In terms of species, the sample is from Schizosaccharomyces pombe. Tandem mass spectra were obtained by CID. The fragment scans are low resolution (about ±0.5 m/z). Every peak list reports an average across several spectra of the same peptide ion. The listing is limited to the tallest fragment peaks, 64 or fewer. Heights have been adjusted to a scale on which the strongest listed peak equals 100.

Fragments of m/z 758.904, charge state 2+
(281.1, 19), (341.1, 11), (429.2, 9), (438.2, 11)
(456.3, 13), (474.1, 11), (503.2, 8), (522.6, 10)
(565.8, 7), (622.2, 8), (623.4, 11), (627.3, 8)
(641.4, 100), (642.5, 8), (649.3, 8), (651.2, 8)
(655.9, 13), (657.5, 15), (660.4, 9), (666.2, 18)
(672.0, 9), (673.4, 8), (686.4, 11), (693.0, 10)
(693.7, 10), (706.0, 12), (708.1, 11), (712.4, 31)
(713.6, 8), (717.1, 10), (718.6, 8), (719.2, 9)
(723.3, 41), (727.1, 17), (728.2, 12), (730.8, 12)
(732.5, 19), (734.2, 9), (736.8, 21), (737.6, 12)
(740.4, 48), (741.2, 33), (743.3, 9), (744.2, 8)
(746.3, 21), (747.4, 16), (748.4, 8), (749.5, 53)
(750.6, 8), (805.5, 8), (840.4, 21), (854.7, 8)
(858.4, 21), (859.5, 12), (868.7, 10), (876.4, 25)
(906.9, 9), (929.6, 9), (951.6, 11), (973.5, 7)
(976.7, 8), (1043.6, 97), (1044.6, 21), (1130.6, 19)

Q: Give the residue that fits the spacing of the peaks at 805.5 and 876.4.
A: Here the gap is 70.9, a match for alanine (A) with its residue mass of 71.0.

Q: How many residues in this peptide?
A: 15 residues in total.

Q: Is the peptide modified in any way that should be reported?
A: No.

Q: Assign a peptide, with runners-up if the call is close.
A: SVSLSPSFAPPSNVK
Assignment confidence: almost certain, 99%
Other possibilities: nothing close

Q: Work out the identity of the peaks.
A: 456.3 = b5-H2O | 565.8 = y11²⁺ | 623.4 = y6-H2O | 641.4 = y6 | 642.5 = y6 isotope | 712.4 = y7 | 713.6 = y7 isotope | 749.5 = precursor-H2O²⁺ | 805.5 = b8 | 858.4 = b9-H2O | 859.5 = y8 | 876.4 = b9 | 973.5 = b10 | 1043.6 = y10 | 1044.6 = y10 isotope | 1130.6 = y11

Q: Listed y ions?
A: y6, y7, y8, y10 and y11.

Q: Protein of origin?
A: Uncharacterized protein C2G2.14 (SPBC2G2.14, O43013), residues 219 to 233.

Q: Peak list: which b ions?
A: b8, b9 and b10.

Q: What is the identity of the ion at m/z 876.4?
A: The peak at m/z 876.4 comes from b9, that is, the first 9 residues (SVSLSPSFA), charge 1+.